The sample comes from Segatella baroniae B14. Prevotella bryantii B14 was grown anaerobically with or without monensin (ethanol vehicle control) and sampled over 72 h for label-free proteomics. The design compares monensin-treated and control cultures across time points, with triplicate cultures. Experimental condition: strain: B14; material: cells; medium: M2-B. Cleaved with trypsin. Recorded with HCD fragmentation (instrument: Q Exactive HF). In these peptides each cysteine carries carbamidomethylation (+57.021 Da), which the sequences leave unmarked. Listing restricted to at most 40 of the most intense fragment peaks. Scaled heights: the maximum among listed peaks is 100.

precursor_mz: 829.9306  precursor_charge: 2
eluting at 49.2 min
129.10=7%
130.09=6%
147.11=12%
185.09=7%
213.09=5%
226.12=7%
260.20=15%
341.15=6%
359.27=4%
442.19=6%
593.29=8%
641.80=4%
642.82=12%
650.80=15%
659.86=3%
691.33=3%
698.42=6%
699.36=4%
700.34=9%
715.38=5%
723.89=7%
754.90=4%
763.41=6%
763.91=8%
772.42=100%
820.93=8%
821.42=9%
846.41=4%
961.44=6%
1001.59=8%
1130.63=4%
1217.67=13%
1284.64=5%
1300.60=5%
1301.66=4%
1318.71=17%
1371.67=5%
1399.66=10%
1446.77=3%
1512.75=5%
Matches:
#1 DPQTSEFRPNQVIK (high, 99%)
Modified residues: none | Molecular formula: C72H115N21O24 | Explained intensity: 89% | Cleavages seen: 10 of 13 | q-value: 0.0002 | Protein: Peptidyl-prolyl cis-trans isomerase (PBR_0550, D8DZT5) | Organism: Segatella baroniae | Precursor neutral mass: 1657.847 Da | Order taken from the database: F7-R8, P9-Q11
Labelled peaks: 129.10 [y1-H2O], 130.09 [y1-NH3], 147.11 [y1], 185.09 [a2], 213.09 [b2], 226.12 [internal PQ], 260.20 [y2], 341.15 [b3], 359.27 [y3], 442.19 [b4], 641.80 [b11-H2O^2], 650.80 [b11^2], 659.86 [y11^2], 691.33 [b12-H2O^2], 698.42 [y6], 700.34 [b12^2], 715.38 [y12-NH3^2], 723.89 [y12^2], 763.41 [y13-H2O^2], 763.91 [y13-NH3^2], 772.42 [y13^2], 820.93 [p-H2O^2], 821.42 [p-NH3^2], 961.44 [b8], 1001.59 [y8], 1130.63 [y9], 1217.67 [y10], 1300.60 [b11], 1318.71 [y11], 1371.67 [a12], 1399.66 [b12], 1446.77 [y12], 1512.75 [b13]